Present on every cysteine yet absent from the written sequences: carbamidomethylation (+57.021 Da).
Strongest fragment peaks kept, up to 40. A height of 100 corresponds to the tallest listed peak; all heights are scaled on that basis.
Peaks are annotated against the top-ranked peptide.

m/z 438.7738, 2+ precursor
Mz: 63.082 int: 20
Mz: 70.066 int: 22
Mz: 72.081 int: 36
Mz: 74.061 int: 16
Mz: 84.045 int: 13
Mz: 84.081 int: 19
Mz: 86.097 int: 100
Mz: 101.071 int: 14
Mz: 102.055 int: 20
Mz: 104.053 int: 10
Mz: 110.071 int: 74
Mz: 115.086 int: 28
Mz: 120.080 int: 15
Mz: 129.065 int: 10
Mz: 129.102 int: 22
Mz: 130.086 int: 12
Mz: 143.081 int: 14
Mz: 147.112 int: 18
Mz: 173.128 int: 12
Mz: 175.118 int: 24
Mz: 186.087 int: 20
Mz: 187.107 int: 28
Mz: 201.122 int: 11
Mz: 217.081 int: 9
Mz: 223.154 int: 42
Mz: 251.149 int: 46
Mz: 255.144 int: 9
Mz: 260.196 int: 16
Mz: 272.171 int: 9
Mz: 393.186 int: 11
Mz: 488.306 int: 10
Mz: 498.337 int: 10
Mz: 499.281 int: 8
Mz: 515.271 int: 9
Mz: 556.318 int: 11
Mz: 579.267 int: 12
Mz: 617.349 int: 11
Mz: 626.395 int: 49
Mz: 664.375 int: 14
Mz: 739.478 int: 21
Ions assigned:
ion	m/z
imm(L/I)	86.097
imm(H)	110.071
y_5	626.395
b_2	251.149
a_2	223.154
y_1	175.118
imm(P)	70.066
y_6	739.478
imm(Q)	101.071
imm(Q-NH3)	84.045
y_4	498.337
y_2-NH3	255.144
y_2	272.171
Candidates, best first:
1. HLQLLPR, high
Elemental formula: C40H69N13O9 | Calculated mass: 875.5341 Da | Bond coverage: 5 of 6 | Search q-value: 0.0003 | Observed mass: 875.533 Da

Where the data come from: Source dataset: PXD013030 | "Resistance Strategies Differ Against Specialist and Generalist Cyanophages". The sample: organism: Synechococcus; treatment: cyanophage infection. The proteins had been digested by trypsin. The instrument was Q Exactive, and the fragmentation method was HCD.